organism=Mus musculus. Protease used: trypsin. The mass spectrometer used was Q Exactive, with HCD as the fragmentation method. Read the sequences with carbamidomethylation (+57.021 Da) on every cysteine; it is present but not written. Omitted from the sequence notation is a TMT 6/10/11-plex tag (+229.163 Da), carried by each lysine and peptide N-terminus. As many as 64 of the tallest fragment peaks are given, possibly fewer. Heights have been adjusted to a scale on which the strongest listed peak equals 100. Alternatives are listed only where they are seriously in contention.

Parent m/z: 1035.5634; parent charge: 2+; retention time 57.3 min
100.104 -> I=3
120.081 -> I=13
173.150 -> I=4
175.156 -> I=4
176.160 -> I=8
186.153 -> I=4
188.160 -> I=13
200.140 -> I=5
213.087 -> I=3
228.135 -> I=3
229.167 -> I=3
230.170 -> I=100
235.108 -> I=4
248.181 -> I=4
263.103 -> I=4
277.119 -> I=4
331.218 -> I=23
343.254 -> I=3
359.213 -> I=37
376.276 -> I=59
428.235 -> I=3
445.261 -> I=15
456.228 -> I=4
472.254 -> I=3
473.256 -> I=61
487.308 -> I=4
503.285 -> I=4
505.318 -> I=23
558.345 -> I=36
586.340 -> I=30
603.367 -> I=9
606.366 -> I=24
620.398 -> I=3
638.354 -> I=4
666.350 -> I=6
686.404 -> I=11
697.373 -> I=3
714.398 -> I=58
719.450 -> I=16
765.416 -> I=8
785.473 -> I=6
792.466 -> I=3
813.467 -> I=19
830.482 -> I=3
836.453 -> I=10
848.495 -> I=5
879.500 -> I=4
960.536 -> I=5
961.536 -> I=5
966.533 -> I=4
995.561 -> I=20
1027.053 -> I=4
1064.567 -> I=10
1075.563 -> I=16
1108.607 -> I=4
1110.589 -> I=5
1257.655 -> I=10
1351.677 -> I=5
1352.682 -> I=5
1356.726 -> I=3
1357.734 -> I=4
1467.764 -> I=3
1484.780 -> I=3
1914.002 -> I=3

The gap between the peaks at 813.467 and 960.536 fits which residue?
Observed difference: 147.069. Matching residue: phenylalanine (F). Residue mass: 147.068.

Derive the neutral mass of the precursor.
With 1.00728 as the proton mass, (m/z − 1.00728) × 2 = 2069.112 Da.

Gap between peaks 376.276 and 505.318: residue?
Observed 129.042, residue mass 129.043, matched to glutamate (E).

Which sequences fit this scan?
ENIQVFDFELTEK, very high, 99%

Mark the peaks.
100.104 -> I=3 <n/a>
120.081 -> I=13 <imm(F)>
173.150 -> I=4 <n/a>
175.156 -> I=4 <n/a>
176.160 -> I=8 <n/a>
186.153 -> I=4 <n/a>
188.160 -> I=13 <n/a>
200.140 -> I=5 <internal NI-28>
213.087 -> I=3 <n/a>
228.135 -> I=3 <internal NI>
229.167 -> I=3 <n/a>
230.170 -> I=100 <intact tag>
235.108 -> I=4 <internal FD-28>
248.181 -> I=4 <n/a>
263.103 -> I=4 <internal FD>
277.119 -> I=4 <internal FE>
331.218 -> I=23 <a1>
343.254 -> I=3 <n/a>
359.213 -> I=37 <b1>
376.276 -> I=59 <y1>
428.235 -> I=3 <n/a>
445.261 -> I=15 <a2>
456.228 -> I=4 <b2-17>
472.254 -> I=3 <n/a>
473.256 -> I=61 <b2>
487.308 -> I=4 <y2-18>
503.285 -> I=4 <n/a>
505.318 -> I=23 <y2>
558.345 -> I=36 <a3>
586.340 -> I=30 <b3>
603.367 -> I=9 <n/a>
606.366 -> I=24 <y3>
620.398 -> I=3 <n/a>
638.354 -> I=4 <n/a>
666.350 -> I=6 <n/a>
686.404 -> I=11 <a4>
697.373 -> I=3 <b4-17>
714.398 -> I=58 <b4>
719.450 -> I=16 <y4>
765.416 -> I=8 <n/a>
785.473 -> I=6 <a5>
792.466 -> I=3 <n/a>
813.467 -> I=19 <b5>
830.482 -> I=3 <y5-18>
836.453 -> I=10 <n/a>
848.495 -> I=5 <y5>
879.500 -> I=4 <n/a>
960.536 -> I=5 <b6>
961.536 -> I=5 <b6 M+1>
966.533 -> I=4 <n/a>
995.561 -> I=20 <y6>
1027.053 -> I=4 <precursor-17^2+>
1064.567 -> I=10 <n/a>
1075.563 -> I=16 <b7>
1108.607 -> I=4 <n/a>
1110.589 -> I=5 <y7>
1257.655 -> I=10 <y8>
1351.677 -> I=5 <b9>
1352.682 -> I=5 <b9 M+1>
1356.726 -> I=3 <y9>
1357.734 -> I=4 <y9 M+1>
1467.764 -> I=3 <y10-17>
1484.780 -> I=3 <y10>
1914.002 -> I=3 <n/a>

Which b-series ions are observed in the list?
b1, b2, b3, b4, b5, b6, b7 and b9.

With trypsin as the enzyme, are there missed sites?
Missed sites: 0.